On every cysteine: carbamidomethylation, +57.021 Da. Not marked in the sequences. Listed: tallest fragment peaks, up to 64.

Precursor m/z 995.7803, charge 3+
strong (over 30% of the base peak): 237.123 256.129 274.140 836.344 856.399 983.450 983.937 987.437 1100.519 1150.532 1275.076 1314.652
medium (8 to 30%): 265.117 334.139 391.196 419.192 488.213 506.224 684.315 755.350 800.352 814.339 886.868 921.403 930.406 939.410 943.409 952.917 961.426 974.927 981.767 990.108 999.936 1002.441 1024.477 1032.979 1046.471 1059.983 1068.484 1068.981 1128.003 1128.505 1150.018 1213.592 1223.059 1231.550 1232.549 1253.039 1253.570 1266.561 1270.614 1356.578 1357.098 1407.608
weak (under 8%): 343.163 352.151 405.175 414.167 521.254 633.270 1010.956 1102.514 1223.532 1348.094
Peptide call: TATYSYYAVPVAGSSDTLLMTAYMTNR and a calcium ion in place of two protons (+37.947 Da), position not fixed by the fragments
Estimated confidence: 0.90
Alternatives: n/a
Taxon: Streptococcus mutans
Peak labels:
- TY-CO internal, 237.123
- b3-H2O, 256.129
- TY internal, 265.117
- b3, 274.140
- TYS-H2O internal, 334.139
- TYS internal, 352.151
- YSY internal, 414.167
- b4-H2O, 419.192
- b5-H2O, 506.224
- y4, 521.254
- y5, 684.315
- y6, 755.350
- y7, 856.399
- b8, 921.403
- y18-NH3++, 974.927
- y18++, 983.450
- y8, 987.437
- p-NH3+++, 990.108
- b9-H2O, 1002.441
- y19-NH3++, 1024.477
- y19++, 1032.979
- y20-NH3++, 1059.983
- y20++, 1068.484
- y20++ isotope, 1068.981
- y9, 1100.519
- y21++, 1150.018
- y10, 1213.592
- y22-NH3++, 1223.059
- y22++, 1231.550
- y23-NH3++, 1266.561
- y23++, 1275.076
- y11, 1314.652
- y24-NH3++, 1348.094
- y24++, 1356.578

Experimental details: The sample analysed here came from Streptococcus mutans serotype C. Recorded for this sample: material: cytoplasmic membrane; medium: Terleckyj defined medium; genotype: sfp deletion. Digestion enzyme: trypsin. The experiment used Q Exactive HF as its mass spectrometer.